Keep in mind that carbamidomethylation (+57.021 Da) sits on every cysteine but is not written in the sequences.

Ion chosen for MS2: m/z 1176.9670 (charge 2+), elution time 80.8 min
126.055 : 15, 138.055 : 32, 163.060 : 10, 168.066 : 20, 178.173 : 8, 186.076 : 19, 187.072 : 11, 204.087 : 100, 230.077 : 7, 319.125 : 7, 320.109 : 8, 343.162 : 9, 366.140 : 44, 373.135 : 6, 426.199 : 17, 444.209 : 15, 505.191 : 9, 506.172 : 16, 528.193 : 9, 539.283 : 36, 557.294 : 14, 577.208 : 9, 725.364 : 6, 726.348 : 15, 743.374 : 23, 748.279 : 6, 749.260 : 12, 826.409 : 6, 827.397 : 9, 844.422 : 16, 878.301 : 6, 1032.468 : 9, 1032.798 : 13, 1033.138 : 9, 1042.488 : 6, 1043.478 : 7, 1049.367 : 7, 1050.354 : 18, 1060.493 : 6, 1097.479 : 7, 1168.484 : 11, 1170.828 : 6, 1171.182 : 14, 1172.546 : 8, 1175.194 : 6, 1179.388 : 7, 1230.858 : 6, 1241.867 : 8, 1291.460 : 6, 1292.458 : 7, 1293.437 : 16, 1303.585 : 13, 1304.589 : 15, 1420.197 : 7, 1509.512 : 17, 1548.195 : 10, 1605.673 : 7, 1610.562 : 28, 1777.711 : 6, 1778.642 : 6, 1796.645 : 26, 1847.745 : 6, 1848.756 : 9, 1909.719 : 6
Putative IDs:
- DNLTLWTSENQ[Deamidated]GDEGDAGEGEN[Deamidated] (0.90)
- DNLTLWTSEN[Deamidated]QGDEGDAGEGEN[Deamidated] (0.05)
PTMs: deamidation on Q11 and deamidation on N22; Calculated mass: 2351.9150 Da; Precursor mass error: +1.9 ppm; Cleavages seen: 14 of 21; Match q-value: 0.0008; Order not fixed by the main ion series: D1-N2, S8-E9, G12-D13, G15-D16, G18-E19, G20-N22
Annotation under the best match:
539.28: b5-H2O
1610.56: y16
1796.65: y17
743.37: b6
1050.35: y11
426.20: b4-H2O
1509.51: y15
506.17: y5
844.42: b7
1293.44: y13
444.21: b4
1304.59: b11 M+1
726.35: b6-NH3
557.29: b5
1303.59: b11
749.26: y8
187.07: Q[Deamidated]G internal
577.21: y6
1848.76: b17 M+1
343.16: b3
827.40: b7-NH3
320.11: y3
1179.39: y12
230.08: b2
1043.48: b9-NH3
725.36: b6-H2O
1909.72: y18
878.30: y9
373.14: ENQ[Deamidated] internal
1847.75: b17
826.41: b7-H2O
1042.49: b9-H2O
1778.64: y17-H2O
1060.49: b9

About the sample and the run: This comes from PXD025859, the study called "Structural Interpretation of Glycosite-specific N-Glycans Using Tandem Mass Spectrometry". Sample details: organism: Mus musculus; material: brain; treatment: sialidase. enzyme=trypsin. Instrument used: Orbitrap Fusion Lumos. Fragmentation used: HCD.